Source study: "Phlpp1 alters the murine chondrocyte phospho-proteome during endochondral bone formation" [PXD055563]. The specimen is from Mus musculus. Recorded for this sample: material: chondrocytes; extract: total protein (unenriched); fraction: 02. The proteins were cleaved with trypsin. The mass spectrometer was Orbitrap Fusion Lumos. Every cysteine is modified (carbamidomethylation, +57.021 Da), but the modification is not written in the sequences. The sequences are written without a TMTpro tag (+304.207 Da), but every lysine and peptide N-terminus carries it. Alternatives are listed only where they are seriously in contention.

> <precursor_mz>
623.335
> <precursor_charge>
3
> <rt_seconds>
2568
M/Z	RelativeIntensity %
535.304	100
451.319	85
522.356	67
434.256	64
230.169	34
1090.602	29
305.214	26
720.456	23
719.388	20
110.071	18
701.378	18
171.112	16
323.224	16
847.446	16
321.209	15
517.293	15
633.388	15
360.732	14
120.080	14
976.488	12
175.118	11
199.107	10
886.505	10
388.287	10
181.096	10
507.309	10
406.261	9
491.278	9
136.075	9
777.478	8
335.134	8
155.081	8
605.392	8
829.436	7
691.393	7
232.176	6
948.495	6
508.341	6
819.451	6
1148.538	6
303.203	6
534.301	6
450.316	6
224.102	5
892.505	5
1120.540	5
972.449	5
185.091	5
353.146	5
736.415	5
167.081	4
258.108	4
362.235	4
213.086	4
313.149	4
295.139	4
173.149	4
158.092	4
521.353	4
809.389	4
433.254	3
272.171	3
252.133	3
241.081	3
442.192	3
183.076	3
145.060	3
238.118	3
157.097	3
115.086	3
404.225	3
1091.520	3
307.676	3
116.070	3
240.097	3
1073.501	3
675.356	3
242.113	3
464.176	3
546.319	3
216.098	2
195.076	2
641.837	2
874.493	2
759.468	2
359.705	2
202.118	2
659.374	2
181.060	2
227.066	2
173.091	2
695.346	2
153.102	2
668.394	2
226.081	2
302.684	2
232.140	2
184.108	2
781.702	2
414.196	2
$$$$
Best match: ETPSQEN(+0.98)GPTAK - 99%
Modifications: deamidation on N7
Chemical formula: C67[13C]14H132N16[15N]4O29
Share of listed intensity explained: 65%
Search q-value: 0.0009
From protein: Protein phosphatase 1G (Ppm1g, Q61074)
Position in protein: 198-209
Species: Mus musculus
Order not fixed by the main ion series: P3-S4, P9-T10
Peak assignments:
* 451.319 = y1
* 522.356 = y2
* 720.456 = y4
* 360.732 = y4 2+
* 777.478 = y5
* 892.505 = y6
* 434.256 = b1
* 535.304 = b2
* 719.388 = b4
* 847.446 = b5
* 976.488 = b6
* 1091.520 = b7
* 1148.538 = b8
* 605.392 = y3-H2O
* 303.203 = y3-H2O 2+
* 759.468 = y5-H2O
* 874.493 = y6-H2O
* 517.293 = b2-H2O
* 701.378 = b4-H2O
* 829.436 = b5-H2O
* 1073.501 = b7-H2O
* 406.261 = a1
* 507.309 = a2
* 691.393 = a4
* 819.451 = a5
* 948.495 = a6
* 1120.540 = a8
* 155.081 = int(GP)
* 157.097 = int(PS-CO)
* 167.081 = int(PS-H2O)
* 171.112 = int(TP-CO)
* 173.091 = int(TA)
* 181.096 = int(TP-H2O)
* 185.091 = int(PS)
* 199.107 = int(TP)
* 216.098 = int(SQ)
* 240.097 = int(QE-H2O)
* 258.108 = int(QE)
* 295.139 = int(PSQ-H2O)
* 313.149 = int(PSQ)
* 414.196 = int(TPSQ)
* 442.192 = int(PSQE)
* 305.214 = tag ion